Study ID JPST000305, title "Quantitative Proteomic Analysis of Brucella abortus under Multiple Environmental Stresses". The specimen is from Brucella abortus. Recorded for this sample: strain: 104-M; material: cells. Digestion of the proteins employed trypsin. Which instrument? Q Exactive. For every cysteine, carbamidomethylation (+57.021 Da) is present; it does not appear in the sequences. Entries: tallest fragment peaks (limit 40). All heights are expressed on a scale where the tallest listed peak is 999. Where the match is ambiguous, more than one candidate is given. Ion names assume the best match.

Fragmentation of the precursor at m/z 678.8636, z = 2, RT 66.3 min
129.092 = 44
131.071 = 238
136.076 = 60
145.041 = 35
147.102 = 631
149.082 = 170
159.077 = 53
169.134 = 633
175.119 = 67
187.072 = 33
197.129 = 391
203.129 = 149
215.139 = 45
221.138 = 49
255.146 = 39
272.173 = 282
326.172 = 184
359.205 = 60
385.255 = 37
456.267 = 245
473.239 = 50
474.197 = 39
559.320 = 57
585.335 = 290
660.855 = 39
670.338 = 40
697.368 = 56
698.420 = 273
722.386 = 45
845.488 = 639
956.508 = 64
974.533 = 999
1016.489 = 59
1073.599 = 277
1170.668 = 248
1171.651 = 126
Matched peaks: a2 159.077, PV-CO internal 169.134, y1 175.119, b2 187.072, PV internal 197.129, y2-NH3 255.146, y2 272.173, EPV internal 326.172, y3 385.255, PVEF internal 473.239, y5 585.335, y6 698.420, y7 845.488, y8 974.533, y9 1073.599
Rank 1: GEPVEFLEALPR
Conf.: 0.99
Monoisotopic mass: 1355.7085 Da | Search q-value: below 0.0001 | Precursor neutral mass: 1355.713 Da | Stretches of unproven order: G1-E2, E8-A9